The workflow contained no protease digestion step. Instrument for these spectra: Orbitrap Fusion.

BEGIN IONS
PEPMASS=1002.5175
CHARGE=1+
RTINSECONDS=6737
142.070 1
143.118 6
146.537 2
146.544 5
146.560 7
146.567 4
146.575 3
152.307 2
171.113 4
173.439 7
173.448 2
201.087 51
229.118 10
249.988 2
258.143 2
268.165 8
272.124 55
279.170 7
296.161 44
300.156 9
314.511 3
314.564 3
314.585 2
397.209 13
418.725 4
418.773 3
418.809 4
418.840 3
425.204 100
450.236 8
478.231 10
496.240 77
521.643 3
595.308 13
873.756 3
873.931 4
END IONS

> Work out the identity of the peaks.
y2 279.170; b3 296.161; b4 425.204; b5 496.240; b6 595.308; b5-H2O 478.231; a3 268.165; a4 397.209; internal AV-CO 143.118; internal AV 171.113; internal AE 201.087; internal VE 229.118; internal AEA 272.124; internal EAV 300.156

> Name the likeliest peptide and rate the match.
(pyro)-QIAEAVEFL
Confidence in the match: 99%
Lower-ranked matches: nothing close

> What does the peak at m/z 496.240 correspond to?
The peak at m/z 496.240 is b5: the first 5 residues (QIAEA), charge 1+.

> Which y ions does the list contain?
y2.